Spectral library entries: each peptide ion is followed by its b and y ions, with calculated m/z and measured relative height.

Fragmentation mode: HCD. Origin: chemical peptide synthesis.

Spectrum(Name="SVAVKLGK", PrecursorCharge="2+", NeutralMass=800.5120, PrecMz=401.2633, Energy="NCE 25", peak_mz=[147.113, 187.108, 204.134, 258.145, 308.213, 317.218, 357.213, 357.747, 445.313, 485.308, 544.382, 598.392, 615.419, 655.414, 714.487], i=[2, 30, 2, 7, 17, 5, 1, 6, 9, 1, 14, 2, 100, 1, 1], assignment=["y1", "b2", "y2", "b3", "y6++", "y3", "b4", "y7++", "y4", "b5", "y5", "b6", "y6", "b7", "y7"])

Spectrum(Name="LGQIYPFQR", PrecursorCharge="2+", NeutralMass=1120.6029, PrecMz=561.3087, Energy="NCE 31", peak_mz=[171.113, 175.119, 274.153, 299.171, 303.178, 355.685, 412.255, 450.246, 547.299, 575.319, 710.362, 823.446, 951.505, 1008.526], i=[8, 7, 9, 59, 2, 4, 6, 4, 95, 2, 100, 52, 5, 19], assignment=["b2", "y1", "y4++", "b3", "y2", "y5++", "b4", "y3", "y4", "b5", "y5", "y6", "y7", "y8"])

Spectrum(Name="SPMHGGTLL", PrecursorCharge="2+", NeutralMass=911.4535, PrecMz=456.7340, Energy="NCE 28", peak_mz=[132.102, 185.092, 227.099, 245.186, 334.645, 391.187, 413.218, 453.191, 510.213, 567.234, 668.282, 728.376, 781.366, 825.429], i=[98, 3, 3, 22, 7, 11, 6, 13, 4, 10, 100, 6, 73, 2], assignment=["y1", "b2", "b4++", "y2", "b7++", "b8++", "y8++", "b4", "b5", "b6", "b7", "y7", "b8", "y8"])

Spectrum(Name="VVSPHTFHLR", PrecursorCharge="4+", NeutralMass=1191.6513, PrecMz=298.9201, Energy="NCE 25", peak_mz=[175.119, 199.144, 213.135, 270.817, 286.669, 288.203, 303.168, 332.179, 337.193, 365.202, 405.722, 425.262, 454.248, 497.764, 572.330, 673.378, 810.437], i=[15, 3, 7, 17, 4, 18, 59, 19, 7, 1, 100, 18, 53, 25, 28, 70, 19], assignment=["y1", "b2", "y3++", "y6+++", "y4++", "y2", "y7+++", "y8+++", "y5++", "y9+++", "y6++", "y3", "y7++", "y8++", "y4", "y5", "y6"])

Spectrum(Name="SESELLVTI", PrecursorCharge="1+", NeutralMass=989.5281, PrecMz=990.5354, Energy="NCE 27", peak_mz=[217.082, 233.150, 304.114, 332.218, 433.157, 445.302, 546.241, 558.386, 659.325, 758.393, 859.441], i=[18, 16, 12, 4, 32, 4, 92, 3, 100, 43, 17], assignment=["b2", "y2", "b3", "y3", "b4", "y4", "b5", "y5", "b6", "b7", "b8"])

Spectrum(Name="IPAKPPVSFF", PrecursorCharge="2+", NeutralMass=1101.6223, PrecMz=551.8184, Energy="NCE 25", peak_mz=[166.086, 211.144, 282.181, 313.155, 352.229, 395.745, 400.187, 410.276, 411.231, 469.279, 495.276, 596.308, 693.361, 703.450, 790.482, 821.456, 892.493, 937.551, 989.545], i=[7, 4, 1, 7, 1, 1, 1, 3, 1, 7, 100, 1, 9, 5, 7, 3, 13, 6, 14], assignment=["y1", "b2", "b3", "y2", "b7++", "b8++", "y3", "b4", "y7++", "b9++", "y9++", "y5", "y6", "b7", "b8", "y7", "y8", "b9", "y9"])

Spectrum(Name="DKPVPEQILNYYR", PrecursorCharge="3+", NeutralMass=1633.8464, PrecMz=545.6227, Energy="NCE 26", peak_mz=[175.119, 244.129, 251.126, 269.155, 308.148, 333.676, 338.182, 364.690, 397.706, 421.232, 440.250, 454.248, 485.261, 501.246, 510.790, 537.303, 567.811, 598.309, 615.289, 666.346, 696.370, 728.373, 794.404, 841.457, 907.488, 969.515, 1020.572, 1098.558, 1134.615, 1195.611], i=[5, 10, 1, 3, 2, 9, 8, 9, 21, 3, 38, 9, 2, 23, 2, 3, 1, 20, 100, 21, 6, 91, 61, 34, 32, 7, 3, 2, 1, 3], assignment=["y1", "b2", "y3++", "b5++", "y4++", "b6++", "y2", "y5++", "b7++", "y6++", "b4", "b8++", "y7++", "y3", "b9++", "b5", "b10++", "y9++", "y4", "b6", "y11++", "y5", "b7", "y6", "b8", "y7", "b9", "y8", "b10", "y9"])

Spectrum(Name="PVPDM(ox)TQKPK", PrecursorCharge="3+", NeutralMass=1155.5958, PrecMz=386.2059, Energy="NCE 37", peak_mz=[147.113, 197.128, 244.166, 372.261, 374.705, 409.208, 432.218, 480.745, 500.319, 601.367, 748.402, 863.429, 960.482], i=[25, 38, 100, 26, 1, 8, 3, 8, 8, 16, 7, 14, 1], assignment=["y1", "b2", "y2", "y3", "y6++", "b4", "y7++", "y8++", "y4", "y5", "y6", "y7", "y8"])

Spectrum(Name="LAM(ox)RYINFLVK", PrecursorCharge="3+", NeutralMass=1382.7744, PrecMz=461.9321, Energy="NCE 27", peak_mz=[147.113, 185.128, 244.636, 246.181, 253.670, 310.692, 326.168, 332.164, 359.265, 382.710, 439.731, 488.265, 506.334, 513.266, 526.816, 569.807, 600.334, 619.342, 620.377, 635.852, 651.328, 733.461, 764.412, 878.455, 896.524, 1025.524, 1138.608], i=[12, 9, 1, 9, 1, 1, 3, 1, 4, 1, 3, 1, 5, 5, 4, 1, 47, 1, 13, 100, 6, 2, 2, 2, 1, 5, 1], assignment=["y1", "b2", "b4++", "y2", "y4++", "y5++", "b5++", "b3", "y3", "b6++", "b7++", "b4", "y4", "b8++", "y8++", "b9++", "y9++", "b10++", "y5", "y10++", "b5", "y6", "b6", "b7", "y7", "b8", "b9"])

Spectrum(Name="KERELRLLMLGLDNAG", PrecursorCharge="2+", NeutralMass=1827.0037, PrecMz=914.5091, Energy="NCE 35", peak_mz=[147.076, 261.119, 414.246, 519.825, 543.289, 585.345, 641.887, 656.373, 670.398, 726.940, 784.453, 785.940, 812.474, 841.475, 850.462, 876.993, 1285.730, 1414.772], i=[2, 3, 4, 3, 6, 5, 2, 3, 6, 3, 100, 19, 2, 11, 4, 4, 3, 2], assignment=["y2", "y3", "b3", "b8++", "b4", "b9++", "b10++", "b5", "b11++", "b12++", "b13++", "y14++", "b6", "b14++", "y15++", "b15++", "y12", "y13"])

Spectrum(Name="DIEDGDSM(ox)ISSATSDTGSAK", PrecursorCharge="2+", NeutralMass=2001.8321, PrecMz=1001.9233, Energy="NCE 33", peak_mz=[147.113, 218.150, 229.118, 305.182, 358.161, 362.203, 463.251, 578.278, 645.236, 665.310, 732.268, 766.358, 837.395, 879.304, 924.427, 1011.459, 1124.543, 1271.578, 1358.610, 1473.637, 1530.659, 1645.686], i=[4, 7, 26, 8, 10, 16, 35, 14, 5, 21, 8, 32, 25, 8, 39, 100, 33, 9, 8, 6, 7, 5], assignment=["y1", "y2", "b2", "y3", "b3", "y4", "y5", "y6", "b6", "y7", "b7", "y8", "y9", "b8", "y10", "y11", "y12", "y13", "y14", "y15", "y16", "y17"])

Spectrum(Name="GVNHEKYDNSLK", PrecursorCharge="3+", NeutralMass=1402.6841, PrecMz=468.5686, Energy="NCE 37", peak_mz=[136.074, 147.113, 157.097, 260.197, 347.229, 461.272, 537.242, 576.299, 739.362, 867.457], i=[100, 91, 25, 26, 24, 26, 28, 24, 27, 22], assignment=["Y immonium", "y1", "b2", "y2", "y3", "y4", "b5", "y5", "y6", "y7"])

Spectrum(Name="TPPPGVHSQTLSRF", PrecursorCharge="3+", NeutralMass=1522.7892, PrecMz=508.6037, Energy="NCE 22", peak_mz=[166.086, 199.108, 296.160, 343.685, 376.208, 387.201, 409.219, 419.725, 451.230, 488.254, 522.303, 566.299, 614.825, 623.351, 663.352, 679.862, 686.362, 711.878, 751.410, 838.442], i=[2, 16, 1, 1, 1, 1, 1, 1, 1, 1, 1, 1, 10, 1, 100, 1, 1, 2, 1, 1], assignment=["y1", "b2", "b3", "b7++", "y6++", "b8++", "y3", "y7++", "b9++", "y8++", "y4", "y10++", "y11++", "y5", "y12++", "b13++", "b7", "y13++", "y6", "y7"])